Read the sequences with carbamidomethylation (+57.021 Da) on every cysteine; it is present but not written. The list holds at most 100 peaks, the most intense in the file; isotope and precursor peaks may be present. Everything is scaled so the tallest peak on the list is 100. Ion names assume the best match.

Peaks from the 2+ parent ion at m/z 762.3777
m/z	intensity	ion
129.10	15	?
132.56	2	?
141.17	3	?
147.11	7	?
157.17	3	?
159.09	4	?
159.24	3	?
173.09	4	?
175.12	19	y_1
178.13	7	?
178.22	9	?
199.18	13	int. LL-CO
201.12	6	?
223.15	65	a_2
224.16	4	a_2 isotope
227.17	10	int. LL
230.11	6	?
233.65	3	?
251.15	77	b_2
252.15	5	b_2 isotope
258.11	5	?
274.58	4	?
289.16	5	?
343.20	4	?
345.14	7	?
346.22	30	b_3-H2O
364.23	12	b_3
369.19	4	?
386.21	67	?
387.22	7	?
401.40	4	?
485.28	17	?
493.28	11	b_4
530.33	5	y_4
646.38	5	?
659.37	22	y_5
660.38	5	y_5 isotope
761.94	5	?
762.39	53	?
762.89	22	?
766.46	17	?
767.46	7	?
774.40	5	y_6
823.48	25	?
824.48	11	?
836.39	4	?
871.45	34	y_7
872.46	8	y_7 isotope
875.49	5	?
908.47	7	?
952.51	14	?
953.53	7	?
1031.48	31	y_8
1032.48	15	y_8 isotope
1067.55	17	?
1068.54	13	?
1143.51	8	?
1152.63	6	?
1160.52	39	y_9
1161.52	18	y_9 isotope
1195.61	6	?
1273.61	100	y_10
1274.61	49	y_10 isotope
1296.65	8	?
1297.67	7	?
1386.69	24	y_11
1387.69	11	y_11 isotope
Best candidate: HLLECPDELIER
Confidence in the match: 99%
Next best: none
Molecular formula: C65H106N18O22S
Theoretical neutral mass: 1522.7450 Da
Precursor mass error: -2.7 ppm
Share of listed intensity explained: 58%
Species: Homo sapiens
Neutral mass: 1522.741 Da
Peptide ends: one end was not made by the enzyme
Order not shown by the fragments: L9-E11

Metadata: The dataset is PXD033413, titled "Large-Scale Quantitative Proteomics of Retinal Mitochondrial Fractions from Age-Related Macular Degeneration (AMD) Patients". Sampled organism(s): Homo sapiens. The sample: material: retinal pigment epithelium, organelle-enriched fraction; clinical group: no AMD (Minnesota Grading System stage 1). enzyme=trypsin. Instrument: Orbitrap Fusion Lumos.